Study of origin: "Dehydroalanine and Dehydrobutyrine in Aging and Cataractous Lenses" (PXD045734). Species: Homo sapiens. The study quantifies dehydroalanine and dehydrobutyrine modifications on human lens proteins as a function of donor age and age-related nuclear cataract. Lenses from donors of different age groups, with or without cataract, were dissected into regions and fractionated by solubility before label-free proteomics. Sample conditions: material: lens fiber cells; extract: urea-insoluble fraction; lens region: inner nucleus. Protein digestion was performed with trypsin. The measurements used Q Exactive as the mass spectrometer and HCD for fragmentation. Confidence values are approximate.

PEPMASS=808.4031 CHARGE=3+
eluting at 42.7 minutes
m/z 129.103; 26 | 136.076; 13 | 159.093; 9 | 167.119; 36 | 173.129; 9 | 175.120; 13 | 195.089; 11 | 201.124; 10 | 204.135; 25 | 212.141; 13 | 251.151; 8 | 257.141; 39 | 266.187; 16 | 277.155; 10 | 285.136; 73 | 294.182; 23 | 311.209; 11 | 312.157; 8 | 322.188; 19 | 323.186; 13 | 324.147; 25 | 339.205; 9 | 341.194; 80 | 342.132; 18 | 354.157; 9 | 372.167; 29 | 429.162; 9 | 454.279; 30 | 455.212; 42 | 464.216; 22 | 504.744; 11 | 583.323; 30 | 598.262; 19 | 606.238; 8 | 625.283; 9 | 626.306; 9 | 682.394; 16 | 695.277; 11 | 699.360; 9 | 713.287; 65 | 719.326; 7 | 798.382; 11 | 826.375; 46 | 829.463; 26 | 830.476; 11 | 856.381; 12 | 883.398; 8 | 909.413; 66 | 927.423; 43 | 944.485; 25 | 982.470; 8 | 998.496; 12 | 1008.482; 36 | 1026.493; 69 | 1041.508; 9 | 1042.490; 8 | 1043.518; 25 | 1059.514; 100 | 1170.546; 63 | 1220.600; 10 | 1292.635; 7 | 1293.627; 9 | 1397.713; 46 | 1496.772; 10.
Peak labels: 129.103 y1-H2O; 173.129 int TV-CO; 195.089 int HG; 201.124 int TV; 204.135 y2; 251.151 int IH; 257.141 a2; 285.136 b2; 323.186 y3-H2O; 339.205 int KVQ[-17.0265]; 341.194 y3; 342.132 int PED; 354.157 b3-H2O; 372.167 b3; 429.162 int SPED; 454.279 y4; 455.212 b8-H2O++; 464.216 b8++; 504.744 b9-H2O++; 583.323 y5; 598.262 b5; 626.306 y11-H2O++; 682.394 y6; 695.277 b6-H2O; 699.360 y12++; 713.287 b6; 798.382 a7; 826.375 b7; 829.463 y7; 909.413 b8-H2O; 927.423 b8; 944.485 y8; 998.496 a9; 1008.482 b9-H2O; 1026.493 b9; 1041.508 y9-H2O; 1042.490 y9-NH3; 1059.514 y9; 1170.546 y10; 1397.713 y12; 1496.772 y13
Putative peptide: HFSPEDLTVKVQ[-17.0265]DDFVEIHGK
ID confidence: medium, 75%
Observed mass: 2422.187 Da